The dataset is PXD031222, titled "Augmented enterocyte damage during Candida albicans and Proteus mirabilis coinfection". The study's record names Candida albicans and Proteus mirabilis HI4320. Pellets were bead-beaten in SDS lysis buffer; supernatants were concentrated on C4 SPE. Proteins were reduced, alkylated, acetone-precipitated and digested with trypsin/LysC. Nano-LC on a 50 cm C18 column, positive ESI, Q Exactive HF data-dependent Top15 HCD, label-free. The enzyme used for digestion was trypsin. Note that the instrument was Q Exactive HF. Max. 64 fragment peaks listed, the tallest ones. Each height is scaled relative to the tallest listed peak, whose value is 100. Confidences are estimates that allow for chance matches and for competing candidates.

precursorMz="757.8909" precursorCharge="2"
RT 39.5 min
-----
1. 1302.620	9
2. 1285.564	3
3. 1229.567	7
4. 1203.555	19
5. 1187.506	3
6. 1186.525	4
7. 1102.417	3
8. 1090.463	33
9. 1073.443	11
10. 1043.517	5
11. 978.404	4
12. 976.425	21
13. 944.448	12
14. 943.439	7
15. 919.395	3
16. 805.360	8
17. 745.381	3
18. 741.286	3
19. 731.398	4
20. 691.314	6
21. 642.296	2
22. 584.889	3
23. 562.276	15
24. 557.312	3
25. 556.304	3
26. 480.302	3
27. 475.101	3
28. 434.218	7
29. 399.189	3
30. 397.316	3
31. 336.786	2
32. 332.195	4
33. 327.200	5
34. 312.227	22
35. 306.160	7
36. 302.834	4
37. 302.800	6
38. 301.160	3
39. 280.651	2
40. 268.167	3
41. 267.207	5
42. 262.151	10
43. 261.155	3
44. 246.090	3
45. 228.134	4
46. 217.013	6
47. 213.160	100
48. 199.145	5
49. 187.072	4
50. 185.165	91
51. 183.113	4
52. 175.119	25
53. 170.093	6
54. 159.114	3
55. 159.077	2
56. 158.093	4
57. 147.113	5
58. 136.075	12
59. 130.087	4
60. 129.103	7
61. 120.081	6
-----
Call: LVVINGNNEQQMR [high, 99%]
Mods: none
Calculated mass: 1513.7671 Da
Precursor mass error: +0.1 ppm
Backbone bonds with an ion: 11 of 12
Peaks accounted for: {"y1-NH3": 158.093, "y1": 175.119, "a2": 185.165, "internal-VV": 199.145, "b2": 213.160, "internal-IN": 228.134, "y2": 306.160, "b3": 312.227, "internal-VIN": 327.200, "y3": 434.218, "y4": 562.276, "y5": 691.314, "y6": 805.360, "y7": 919.395, "y8": 976.425, "y9-NH3": 1073.443, "y9": 1090.463, "y10-NH3": 1186.525, "y10": 1203.555, "y11": 1302.620}